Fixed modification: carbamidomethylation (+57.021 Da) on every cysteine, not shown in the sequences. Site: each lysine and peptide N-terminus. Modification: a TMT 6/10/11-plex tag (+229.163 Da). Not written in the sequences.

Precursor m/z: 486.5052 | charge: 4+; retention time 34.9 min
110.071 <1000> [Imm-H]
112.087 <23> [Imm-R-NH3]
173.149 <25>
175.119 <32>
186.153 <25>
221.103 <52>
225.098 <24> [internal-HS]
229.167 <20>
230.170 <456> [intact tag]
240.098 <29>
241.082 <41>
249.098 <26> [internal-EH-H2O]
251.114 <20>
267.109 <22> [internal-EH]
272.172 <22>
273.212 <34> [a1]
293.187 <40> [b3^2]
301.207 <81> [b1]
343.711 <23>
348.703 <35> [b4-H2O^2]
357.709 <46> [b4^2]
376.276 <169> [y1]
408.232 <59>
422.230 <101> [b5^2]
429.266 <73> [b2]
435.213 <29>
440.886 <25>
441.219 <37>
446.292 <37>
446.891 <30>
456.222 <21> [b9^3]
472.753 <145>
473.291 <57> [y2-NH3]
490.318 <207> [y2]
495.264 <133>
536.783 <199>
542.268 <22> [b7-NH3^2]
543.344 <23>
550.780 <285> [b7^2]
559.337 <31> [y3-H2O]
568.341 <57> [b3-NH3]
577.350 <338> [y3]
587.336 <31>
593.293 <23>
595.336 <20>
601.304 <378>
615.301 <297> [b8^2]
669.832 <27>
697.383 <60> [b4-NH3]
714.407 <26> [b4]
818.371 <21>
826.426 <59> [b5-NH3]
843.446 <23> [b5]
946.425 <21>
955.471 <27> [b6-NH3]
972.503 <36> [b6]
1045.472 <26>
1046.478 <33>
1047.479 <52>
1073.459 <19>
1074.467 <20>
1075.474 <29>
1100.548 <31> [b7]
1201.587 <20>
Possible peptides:
1) AQREEEQEHSNK: firm
PTMs: only the fixed ones
Formula: C74[13C]8H133N23[15N]2O29
Calculated monoisotopic mass: 1941.9910 Da
Protein match: Nucleolar GTP-binding protein 2 (GNL2, Q13823)
Precursor neutral mass: 1941.992 Da

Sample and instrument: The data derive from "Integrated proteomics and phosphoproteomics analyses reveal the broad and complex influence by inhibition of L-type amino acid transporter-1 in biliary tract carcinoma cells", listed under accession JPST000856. Source organism: Homo sapiens. Protein digestion was performed with trypsin. Data were collected on Q Exactive.